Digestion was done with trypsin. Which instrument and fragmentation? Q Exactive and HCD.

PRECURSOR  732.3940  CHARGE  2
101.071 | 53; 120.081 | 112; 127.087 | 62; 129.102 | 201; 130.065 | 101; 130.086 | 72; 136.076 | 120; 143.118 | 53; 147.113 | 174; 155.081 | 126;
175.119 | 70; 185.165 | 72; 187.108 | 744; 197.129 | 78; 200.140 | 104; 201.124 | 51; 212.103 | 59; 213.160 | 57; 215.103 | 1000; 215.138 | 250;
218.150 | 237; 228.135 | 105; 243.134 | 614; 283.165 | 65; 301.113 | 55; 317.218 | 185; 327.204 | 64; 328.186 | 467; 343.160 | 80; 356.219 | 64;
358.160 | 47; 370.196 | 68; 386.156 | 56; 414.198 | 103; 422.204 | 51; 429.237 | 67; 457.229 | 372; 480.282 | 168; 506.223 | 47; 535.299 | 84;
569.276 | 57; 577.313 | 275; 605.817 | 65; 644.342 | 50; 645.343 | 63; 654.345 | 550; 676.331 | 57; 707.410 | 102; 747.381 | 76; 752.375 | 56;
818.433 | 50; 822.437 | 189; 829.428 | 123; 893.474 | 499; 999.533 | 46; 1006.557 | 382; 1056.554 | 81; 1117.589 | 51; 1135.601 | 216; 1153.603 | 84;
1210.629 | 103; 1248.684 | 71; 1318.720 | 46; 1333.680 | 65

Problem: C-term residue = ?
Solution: Lysine, symbol K.

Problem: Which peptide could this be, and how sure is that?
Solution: GVPGPGGIFLFGSMK (prob. 0.90)

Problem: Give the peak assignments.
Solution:
ion	m/z
y1+	147.113
y4+	422.204
y5+	569.276
y7+	829.428
y9+	999.533
y10+	1056.554
y11+	1153.603
y12+	1210.629
y12++	605.817
y13++	654.345
y1-NH3+	130.086
y11-H2O+	1135.601
y13-H2O++	645.343
a2+	129.102
int GPG	212.103
int GGI	228.135
imm. F	120.081
Likely also present: DVLEIADNLYVAK (2+, m/z 731.89): b2+ 215.103, y2+ 218.150, y3+ 317.218, b3+ 328.186, b4+ 457.229, y4+ 480.282, y6+ 707.410, y7+ 822.437, y8+ 893.474, y9+ 1006.557, y11+ 1248.684